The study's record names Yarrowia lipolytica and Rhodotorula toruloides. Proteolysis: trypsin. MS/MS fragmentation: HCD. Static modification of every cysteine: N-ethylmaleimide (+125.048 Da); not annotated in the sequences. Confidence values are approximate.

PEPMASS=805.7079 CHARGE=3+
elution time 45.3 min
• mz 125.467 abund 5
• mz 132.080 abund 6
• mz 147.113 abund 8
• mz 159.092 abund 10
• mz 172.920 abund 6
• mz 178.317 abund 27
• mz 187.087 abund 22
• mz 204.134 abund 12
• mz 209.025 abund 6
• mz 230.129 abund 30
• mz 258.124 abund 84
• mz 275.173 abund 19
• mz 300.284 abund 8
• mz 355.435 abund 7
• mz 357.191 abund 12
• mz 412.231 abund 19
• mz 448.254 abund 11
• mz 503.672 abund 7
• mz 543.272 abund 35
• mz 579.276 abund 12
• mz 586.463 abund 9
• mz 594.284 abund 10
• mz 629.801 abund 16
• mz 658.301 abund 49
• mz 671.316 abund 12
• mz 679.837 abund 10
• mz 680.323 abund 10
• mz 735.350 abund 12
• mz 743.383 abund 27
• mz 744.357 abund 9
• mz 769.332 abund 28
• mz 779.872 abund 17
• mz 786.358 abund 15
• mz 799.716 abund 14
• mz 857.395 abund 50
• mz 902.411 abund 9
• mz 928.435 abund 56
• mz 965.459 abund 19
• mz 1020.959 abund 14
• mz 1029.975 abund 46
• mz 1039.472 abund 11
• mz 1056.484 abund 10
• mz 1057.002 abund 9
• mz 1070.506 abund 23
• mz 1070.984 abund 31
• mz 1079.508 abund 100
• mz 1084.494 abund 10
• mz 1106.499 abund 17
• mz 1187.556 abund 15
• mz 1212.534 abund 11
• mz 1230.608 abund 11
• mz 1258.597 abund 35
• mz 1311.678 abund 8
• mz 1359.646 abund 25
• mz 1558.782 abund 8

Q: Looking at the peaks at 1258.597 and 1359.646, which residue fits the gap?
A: Between the peaks lies a gap of 101.049, matching threonine (T), for which the residue mass is 101.048.

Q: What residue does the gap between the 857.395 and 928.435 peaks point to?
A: A gap of 71.040 fits alanine (A), residue mass 71.037.

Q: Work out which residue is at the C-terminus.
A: Lysine, symbol K.

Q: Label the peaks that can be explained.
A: 147.113 y1 +K, 204.134 y2 +G, 275.173 y3 +A, 412.231 y4 +H, 543.272 y5 +M, 658.301 y6 +D, 786.358 y7 +Q, 857.395 y8 +A, 928.435 y9 +A, 1056.484 y10 +Q, 579.276 y11++ +T, 965.459 y18++, 1029.975 y19++ +E, 1079.508 y20++ +V, 258.124 b2 +AW, 357.191 b3 +V, 743.383 b6 +ETR, 1187.556 b10, 594.284 b10++, 1258.597 b11 +A, 629.801 b11++, 1359.646 b12 +T, 680.323 b12++, 744.357 b13++ +Q, 779.872 b14++ +A, 1070.984 b19++, 1106.499 b20++ +A, 769.332 y7-NH3, 1039.472 y10-NH3, 1020.959 y19-H2O++, 1070.506 y20-H2O++, 671.316 b12-H2O++, 735.350 b13-H2O++, 230.129 a2, 799.716 p-H2O+++, 159.092 immonium W

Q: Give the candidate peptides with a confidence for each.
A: AWVETRPMSEATQAAQDMHAGK, probability 99%

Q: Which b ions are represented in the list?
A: b2, b3, b6, b10, b11, b12, b13, b14, b19 and b20.

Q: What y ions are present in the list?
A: y1, y2, y3, y4, y5, y6, y7, y8, y9, y10, y11, y18, y19 and y20.

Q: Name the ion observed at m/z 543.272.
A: m/z 543.272 corresponds to y5, i.e. the last 5 residues (MHAGK), charge 1+.

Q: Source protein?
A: BY PROTMAP: gi|342320884|gb|EGU12822.1| NADP-dependent alcohol dehydrogenase [Rhodotorula glutinis ATCC 204091] (FGENESH: predicted gene_5.169, A0A0K3CCX8, Rhodotorula toruloides), residues 560 to 581; number of other genes with the same peptide: 1.